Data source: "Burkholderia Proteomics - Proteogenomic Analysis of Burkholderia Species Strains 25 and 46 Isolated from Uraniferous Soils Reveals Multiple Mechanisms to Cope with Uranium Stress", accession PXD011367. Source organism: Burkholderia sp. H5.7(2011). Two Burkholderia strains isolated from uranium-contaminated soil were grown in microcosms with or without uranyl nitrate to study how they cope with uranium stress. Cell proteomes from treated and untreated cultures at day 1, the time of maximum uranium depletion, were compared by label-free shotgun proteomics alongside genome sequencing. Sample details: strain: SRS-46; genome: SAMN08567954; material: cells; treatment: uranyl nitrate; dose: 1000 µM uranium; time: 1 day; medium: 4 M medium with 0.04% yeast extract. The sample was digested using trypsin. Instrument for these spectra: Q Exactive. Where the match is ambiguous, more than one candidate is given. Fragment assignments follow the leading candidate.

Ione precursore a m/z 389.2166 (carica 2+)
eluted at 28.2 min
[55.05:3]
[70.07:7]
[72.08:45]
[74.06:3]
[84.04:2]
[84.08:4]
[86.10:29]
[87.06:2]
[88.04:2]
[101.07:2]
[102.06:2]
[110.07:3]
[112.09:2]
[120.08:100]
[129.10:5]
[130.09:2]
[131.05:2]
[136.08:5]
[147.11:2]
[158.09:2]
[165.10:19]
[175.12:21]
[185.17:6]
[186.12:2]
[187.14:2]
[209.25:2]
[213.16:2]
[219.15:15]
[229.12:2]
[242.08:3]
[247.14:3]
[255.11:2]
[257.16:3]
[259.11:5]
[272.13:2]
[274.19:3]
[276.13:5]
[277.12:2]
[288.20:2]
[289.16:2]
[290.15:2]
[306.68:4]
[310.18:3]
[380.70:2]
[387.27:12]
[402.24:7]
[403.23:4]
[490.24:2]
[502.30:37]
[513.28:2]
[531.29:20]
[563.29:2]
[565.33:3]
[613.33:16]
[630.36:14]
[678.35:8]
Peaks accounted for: 175.12 -> y1 +R | 288.20 -> y2 +I | 387.27 -> y3 +V | 502.30 -> y4 +D | 630.36 -> y6 +GA | 276.13 -> b3 +FGA | 158.09 -> y1-NH3 | 613.33 -> y6-NH3 | 306.68 -> y6-H2O^2 | 380.70 -> precursor-NH3^2 | 185.17 -> internal-VI-CO | 213.16 -> internal-VI | 72.08 -> Imm-V | 86.10 -> Imm-L/I | 88.04 -> Imm-D | 112.09 -> Imm-R-NH3 | 120.08 -> Imm-F
Leading candidate: FGADVIR
Certainty: tentative
Other candidates: FGADVLR [tentative]; FVGGEIR [speculative]
Neutral mass: 776.419 Da